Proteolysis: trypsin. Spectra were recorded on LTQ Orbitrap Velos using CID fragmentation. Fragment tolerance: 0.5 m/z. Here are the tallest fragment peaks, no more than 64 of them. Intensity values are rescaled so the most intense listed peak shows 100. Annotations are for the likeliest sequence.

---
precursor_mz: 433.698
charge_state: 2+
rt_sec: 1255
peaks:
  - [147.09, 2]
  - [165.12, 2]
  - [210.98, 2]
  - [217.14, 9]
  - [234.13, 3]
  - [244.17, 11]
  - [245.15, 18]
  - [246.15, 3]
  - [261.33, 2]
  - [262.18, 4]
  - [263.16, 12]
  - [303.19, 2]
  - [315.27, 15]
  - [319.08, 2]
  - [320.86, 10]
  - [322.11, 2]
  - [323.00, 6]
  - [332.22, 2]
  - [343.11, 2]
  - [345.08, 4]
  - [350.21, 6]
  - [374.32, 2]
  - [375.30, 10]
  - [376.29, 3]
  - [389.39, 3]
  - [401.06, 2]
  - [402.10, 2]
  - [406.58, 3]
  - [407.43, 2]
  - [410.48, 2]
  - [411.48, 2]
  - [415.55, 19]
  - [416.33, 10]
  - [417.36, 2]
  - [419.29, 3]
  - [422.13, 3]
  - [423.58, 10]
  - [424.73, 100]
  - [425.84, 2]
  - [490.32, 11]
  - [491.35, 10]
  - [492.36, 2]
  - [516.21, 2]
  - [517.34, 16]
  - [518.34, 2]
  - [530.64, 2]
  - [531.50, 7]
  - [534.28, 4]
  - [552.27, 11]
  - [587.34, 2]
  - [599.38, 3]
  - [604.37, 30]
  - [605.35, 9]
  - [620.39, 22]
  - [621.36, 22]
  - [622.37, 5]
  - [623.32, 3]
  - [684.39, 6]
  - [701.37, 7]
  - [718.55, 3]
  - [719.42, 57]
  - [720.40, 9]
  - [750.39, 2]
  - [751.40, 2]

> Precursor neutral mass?
Taking the proton mass 1.00728 off the m/z and then multiplying by 2 gives 865.381 Da.

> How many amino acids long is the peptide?
It contains 7 residues.

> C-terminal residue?
Lysine [K].

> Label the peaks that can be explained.
147.09 [y1] | 261.33 [y2] | 604.37 [y5] | 263.16 [b2] | 720.40 [b6] | 244.17 [y2-NH3] | 245.15 [b2-H2O] | 491.35 [y4 or b4] | 424.73 [precursor-H2O^2] | 605.35 [y5 13C]

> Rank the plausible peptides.
DFIDDNK
Assignment confidence: strong, 95%